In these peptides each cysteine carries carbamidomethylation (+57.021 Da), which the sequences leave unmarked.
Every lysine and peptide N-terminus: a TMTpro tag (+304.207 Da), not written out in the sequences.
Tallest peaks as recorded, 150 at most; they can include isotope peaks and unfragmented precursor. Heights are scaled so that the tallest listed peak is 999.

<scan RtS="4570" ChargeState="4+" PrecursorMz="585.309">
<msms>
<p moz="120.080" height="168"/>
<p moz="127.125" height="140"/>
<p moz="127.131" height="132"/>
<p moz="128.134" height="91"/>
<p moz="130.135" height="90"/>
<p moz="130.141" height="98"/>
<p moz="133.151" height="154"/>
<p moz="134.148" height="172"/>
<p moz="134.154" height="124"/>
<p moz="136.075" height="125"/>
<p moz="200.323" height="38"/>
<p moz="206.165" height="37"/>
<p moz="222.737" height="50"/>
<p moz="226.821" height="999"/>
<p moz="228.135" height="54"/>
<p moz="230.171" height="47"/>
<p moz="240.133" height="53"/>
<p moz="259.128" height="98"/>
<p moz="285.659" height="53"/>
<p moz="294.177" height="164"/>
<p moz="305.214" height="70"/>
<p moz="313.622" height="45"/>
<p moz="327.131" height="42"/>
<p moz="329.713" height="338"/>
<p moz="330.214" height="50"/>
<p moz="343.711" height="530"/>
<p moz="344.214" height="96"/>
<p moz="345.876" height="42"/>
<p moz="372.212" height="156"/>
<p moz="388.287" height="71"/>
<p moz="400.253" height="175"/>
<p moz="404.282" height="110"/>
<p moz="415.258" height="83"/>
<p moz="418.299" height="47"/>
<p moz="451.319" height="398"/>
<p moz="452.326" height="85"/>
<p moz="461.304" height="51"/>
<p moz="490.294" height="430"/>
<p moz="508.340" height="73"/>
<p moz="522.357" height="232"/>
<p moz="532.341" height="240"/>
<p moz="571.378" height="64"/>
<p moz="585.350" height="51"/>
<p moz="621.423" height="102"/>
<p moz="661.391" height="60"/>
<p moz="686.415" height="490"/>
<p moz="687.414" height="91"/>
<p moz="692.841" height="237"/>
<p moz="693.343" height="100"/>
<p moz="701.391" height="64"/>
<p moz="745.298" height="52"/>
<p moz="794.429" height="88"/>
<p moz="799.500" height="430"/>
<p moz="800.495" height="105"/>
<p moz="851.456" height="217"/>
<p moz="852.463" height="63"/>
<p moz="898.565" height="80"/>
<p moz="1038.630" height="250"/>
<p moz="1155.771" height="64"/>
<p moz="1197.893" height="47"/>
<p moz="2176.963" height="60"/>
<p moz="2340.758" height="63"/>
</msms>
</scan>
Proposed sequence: VQFGDYQANGMMAVAK 90%
Mods: only the fixed ones; Chemical formula: C91[13C]14H166N22[15N]4O29S2; Intensity explained: 31%; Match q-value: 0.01; Order not shown by the fragments: F3-D5, Y6-A13
Annotated peaks:
Imm-F	120.080
reporter ion	127.125
reporter ion	127.131
reporter ion	128.134
reporter ion	130.135
reporter ion	130.141
reporter ion	133.151
reporter ion	134.148
reporter ion	134.154
Imm-Y	136.075
whole tag	305.214
b1	404.282
y1	451.319
y1+i	452.326
y2	522.357
b2	532.341
y3	621.423
b5	851.456
b5+i	852.463

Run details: Enzyme used for proteolysis: trypsin. Spectra from Orbitrap Fusion Lumos.